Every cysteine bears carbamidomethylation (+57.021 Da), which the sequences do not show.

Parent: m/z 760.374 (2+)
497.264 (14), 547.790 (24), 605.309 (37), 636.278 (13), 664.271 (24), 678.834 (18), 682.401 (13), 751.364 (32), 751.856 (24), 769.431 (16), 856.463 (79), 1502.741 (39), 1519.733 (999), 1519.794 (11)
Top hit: YFDTHSSGHLISR
Confidence: 99%
Also possible: none in contention
PTMs: none; Monoisotopic mass: 1518.7215 Da; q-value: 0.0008; Neutral mass: 1518.733 Da; Residues the ladder does not order: G8-R13
Identified fragments: 682.401 -> y6 | 769.431 -> y7 | 856.463 -> y8 | 497.264 -> y9++ | 547.790 -> y10++ | 605.309 -> y11++ | 678.834 -> y12++ | 664.271 -> b5 | 636.278 -> a5 | 751.364 -> parent-H2O++ | 751.856 -> parent-NH3++ | 1519.733 -> parent

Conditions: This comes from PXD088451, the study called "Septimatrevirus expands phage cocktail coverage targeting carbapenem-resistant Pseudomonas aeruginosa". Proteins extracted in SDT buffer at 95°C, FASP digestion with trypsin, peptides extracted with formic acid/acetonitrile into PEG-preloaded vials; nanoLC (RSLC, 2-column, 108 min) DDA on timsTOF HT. Digest: trypsin. Analysis was carried out on timsTOF HT.